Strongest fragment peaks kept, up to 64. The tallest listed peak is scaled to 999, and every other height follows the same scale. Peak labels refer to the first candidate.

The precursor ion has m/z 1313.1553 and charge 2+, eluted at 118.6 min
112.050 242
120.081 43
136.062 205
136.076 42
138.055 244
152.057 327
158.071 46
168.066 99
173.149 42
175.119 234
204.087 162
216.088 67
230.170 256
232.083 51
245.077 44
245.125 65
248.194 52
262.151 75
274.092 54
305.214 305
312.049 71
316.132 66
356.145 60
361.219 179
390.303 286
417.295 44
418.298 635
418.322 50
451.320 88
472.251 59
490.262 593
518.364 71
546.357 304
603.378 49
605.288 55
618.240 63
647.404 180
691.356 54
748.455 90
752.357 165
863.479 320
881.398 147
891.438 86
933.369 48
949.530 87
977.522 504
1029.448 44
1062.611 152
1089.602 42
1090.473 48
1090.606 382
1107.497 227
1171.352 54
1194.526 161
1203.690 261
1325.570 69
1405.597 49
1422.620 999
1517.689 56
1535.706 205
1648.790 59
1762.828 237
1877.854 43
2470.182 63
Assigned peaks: y12 = 1422.620, b1 = 418.298, y4 = 490.262, b6 = 977.522, b7 = 1090.606, b5 = 863.479, whole tag = 305.214, b2 = 546.357, a1 = 390.303, b8 = 1203.690, y15 = 1762.828, y1 = 175.119, y9 = 1107.497, y13 = 1535.706, b3 = 647.404, y3 = 361.219, y6 = 752.357, y10 = 1194.526, a7 = 1062.611, y7 = 881.398, b4 = 748.455, a6 = 949.530, y2 = 262.151, a2 = 518.364, y11 = 1325.570, internal PMS = 316.132, y2-NH3 = 245.125, internal PEEFD = 618.240, internal PEE = 356.145, y14 = 1648.790, y4-H2O = 472.251, y13-H2O = 1517.689, y5 = 605.288, y12-NH3 = 1405.597, y9-NH3 = 1090.473, internal DE = 245.077, imm. F = 120.081, y16 = 1877.854
Rank 1: (tmtpro)-LQTTDNLLPMSPEEFDEVSR
Confidence in the match: very high
Backbone bonds with an ion: 18 of 19; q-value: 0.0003; Observed mass: 2624.296 Da

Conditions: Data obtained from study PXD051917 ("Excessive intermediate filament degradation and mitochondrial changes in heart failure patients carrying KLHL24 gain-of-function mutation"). Organism(s): Homo sapiens. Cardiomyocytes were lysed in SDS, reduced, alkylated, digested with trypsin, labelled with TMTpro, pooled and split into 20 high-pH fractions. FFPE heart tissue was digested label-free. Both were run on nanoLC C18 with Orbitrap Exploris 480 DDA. Cleavage enzyme: trypsin. The measurements used Orbitrap Exploris 480 as the mass spectrometer and HCD for fragmentation.